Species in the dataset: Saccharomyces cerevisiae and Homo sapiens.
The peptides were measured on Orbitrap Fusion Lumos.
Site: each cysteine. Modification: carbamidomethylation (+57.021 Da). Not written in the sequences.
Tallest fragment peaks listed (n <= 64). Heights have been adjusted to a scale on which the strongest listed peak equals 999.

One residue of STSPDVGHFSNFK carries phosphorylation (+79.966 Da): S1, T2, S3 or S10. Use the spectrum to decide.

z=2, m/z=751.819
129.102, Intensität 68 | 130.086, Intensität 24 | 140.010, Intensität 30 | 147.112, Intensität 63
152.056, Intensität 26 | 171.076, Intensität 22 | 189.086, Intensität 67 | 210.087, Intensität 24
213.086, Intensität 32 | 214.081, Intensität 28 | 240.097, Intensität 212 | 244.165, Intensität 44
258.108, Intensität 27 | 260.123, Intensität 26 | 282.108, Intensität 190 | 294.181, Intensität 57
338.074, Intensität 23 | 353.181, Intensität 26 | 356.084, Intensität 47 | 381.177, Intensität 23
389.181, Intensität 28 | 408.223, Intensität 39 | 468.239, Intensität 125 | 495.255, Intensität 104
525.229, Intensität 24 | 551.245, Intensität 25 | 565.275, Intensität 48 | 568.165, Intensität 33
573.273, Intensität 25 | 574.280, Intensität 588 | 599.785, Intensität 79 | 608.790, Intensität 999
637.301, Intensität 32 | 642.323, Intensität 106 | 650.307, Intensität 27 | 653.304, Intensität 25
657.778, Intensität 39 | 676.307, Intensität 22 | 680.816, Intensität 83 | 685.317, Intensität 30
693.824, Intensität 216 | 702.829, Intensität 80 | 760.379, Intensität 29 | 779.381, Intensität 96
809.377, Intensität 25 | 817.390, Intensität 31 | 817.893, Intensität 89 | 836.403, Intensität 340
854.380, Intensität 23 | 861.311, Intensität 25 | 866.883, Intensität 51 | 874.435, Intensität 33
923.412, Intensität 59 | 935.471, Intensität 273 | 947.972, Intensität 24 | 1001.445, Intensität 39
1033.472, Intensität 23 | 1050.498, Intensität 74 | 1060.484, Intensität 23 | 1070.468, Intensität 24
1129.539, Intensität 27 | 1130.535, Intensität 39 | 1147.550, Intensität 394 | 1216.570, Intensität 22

Ion(s) b2 at 189.086 and y11(2+) at 657.778: match for S3, no match for T2. The signal assigned to b2 at 189.086 and y11(2+) at 657.778 is compatible with S3 and not with S1. Agreement with y10(2+) at 574.280, y7 at 836.403 and y10 at 1147.550 is found for S3 but not for S10. Modification site S3, peptide STS[+79.9663]PDVGHFSNFK.

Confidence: 0.99
Ions assigned:
129.102,y1-H2O
130.086,y1-NH3
147.112,y1
171.076,b2-H2O
189.086,b2
213.086,internal PD
258.108,b3-H3PO4
294.181,y2
338.074,b3-H2O
356.084,b3
408.223,y3
468.239,y8(2+)
495.255,y4
565.275,y10-H2O(2+)
568.165,b5
574.280,y10(2+)
608.790,y11-H3PO4(2+)
642.323,y5
653.304,internal PDVGHF
657.778,y11(2+)
702.829,precursor-H3PO4(2+)
779.381,y6
836.403,y7
861.311,b8
935.471,y8
1033.472,y9-NH3
1050.498,y9
1129.539,y10-H2O
1147.550,y10
1216.570,y11-H3PO4